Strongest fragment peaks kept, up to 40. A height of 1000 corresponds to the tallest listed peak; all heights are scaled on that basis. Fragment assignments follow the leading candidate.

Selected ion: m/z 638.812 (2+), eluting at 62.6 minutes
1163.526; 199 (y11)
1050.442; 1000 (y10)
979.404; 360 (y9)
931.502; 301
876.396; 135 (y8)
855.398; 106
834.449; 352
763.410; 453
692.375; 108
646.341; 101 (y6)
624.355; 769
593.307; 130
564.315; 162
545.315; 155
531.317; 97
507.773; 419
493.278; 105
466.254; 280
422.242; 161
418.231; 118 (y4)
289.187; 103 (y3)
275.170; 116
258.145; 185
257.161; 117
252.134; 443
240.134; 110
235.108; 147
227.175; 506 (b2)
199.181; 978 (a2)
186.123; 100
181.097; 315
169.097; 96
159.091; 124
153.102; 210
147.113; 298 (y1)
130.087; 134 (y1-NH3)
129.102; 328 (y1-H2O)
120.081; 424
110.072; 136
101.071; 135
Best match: ILACDDLDEAAK - 99%
Elemental formula: C53H89N13O21S
Monoisotopic mass: 1275.6017 Da
Bond coverage: 8 of 11
Source protein: Succinate--CoA ligase [ADP-forming] subunit beta, mitochondrial (Sucla2, Q9Z2I9)
Residues: 427-438
Observed mass: 1275.609 Da
Stretches of unproven order: L7-D8

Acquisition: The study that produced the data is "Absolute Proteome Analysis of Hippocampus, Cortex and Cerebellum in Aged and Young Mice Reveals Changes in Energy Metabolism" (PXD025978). Sample from Mus musculus. The sample: strain: C57BL/10J; extract: SDS lysate, MED FASP LysC and trypsin digest. The protein sample was treated with trypsin for digestion. For these measurements the instrument was Q Exactive HF and fragmentation was done by HCD.